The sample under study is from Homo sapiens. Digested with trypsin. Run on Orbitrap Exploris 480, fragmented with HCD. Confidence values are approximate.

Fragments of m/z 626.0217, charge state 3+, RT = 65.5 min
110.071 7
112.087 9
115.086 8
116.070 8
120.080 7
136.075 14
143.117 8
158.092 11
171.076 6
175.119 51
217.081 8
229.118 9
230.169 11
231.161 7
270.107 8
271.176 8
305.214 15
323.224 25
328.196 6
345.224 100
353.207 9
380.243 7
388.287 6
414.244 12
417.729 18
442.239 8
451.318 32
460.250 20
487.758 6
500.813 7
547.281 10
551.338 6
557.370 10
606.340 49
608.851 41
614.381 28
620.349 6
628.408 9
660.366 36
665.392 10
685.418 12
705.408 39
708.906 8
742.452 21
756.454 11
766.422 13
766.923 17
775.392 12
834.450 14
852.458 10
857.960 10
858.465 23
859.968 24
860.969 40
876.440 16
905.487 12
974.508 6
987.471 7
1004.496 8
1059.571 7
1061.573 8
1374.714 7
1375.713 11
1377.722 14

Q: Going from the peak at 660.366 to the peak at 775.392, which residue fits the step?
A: Peak-to-peak difference 115.026; matches aspartate (D), residue mass 115.027.

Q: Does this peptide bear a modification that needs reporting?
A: Yes: a TMTpro tag on the N-terminus.

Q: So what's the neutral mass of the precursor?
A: 1875.043 Da = 3 × (m/z − 1.00728).

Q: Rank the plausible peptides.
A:
1. (tmtpro)-RIANLQTDLSDGLR (confident)

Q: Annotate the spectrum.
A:
m/z 112.087: immonium R-NH3
m/z 158.092: y1-NH3+
m/z 175.119: y1+
m/z 217.081: internal TD
m/z 229.118: internal DL
m/z 231.161: b1++
m/z 271.176: y2-NH3+
m/z 305.214: whole tag
m/z 323.224: b3++
m/z 328.196: y3-NH3+
m/z 345.224: y3+
m/z 380.243: b4++
m/z 442.239: y4-H2O+
m/z 460.250: y4+
m/z 500.813: b6++
m/z 547.281: y5+
m/z 551.338: b7++
m/z 557.370: b2-NH3+
m/z 608.851: b8++
m/z 620.349: p-NH3+++
m/z 628.408: b3-NH3+
m/z 660.366: y6+
m/z 665.392: b9++
m/z 708.906: b10++
m/z 742.452: b4-NH3+
m/z 766.422: b11++
m/z 766.923: b11++ M+1
m/z 775.392: y7+
m/z 876.440: y8+
m/z 987.471: y9-NH3+
m/z 1004.496: y9+

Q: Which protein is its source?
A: Filamin-A (FLNA, P21333), residues 63 to 76.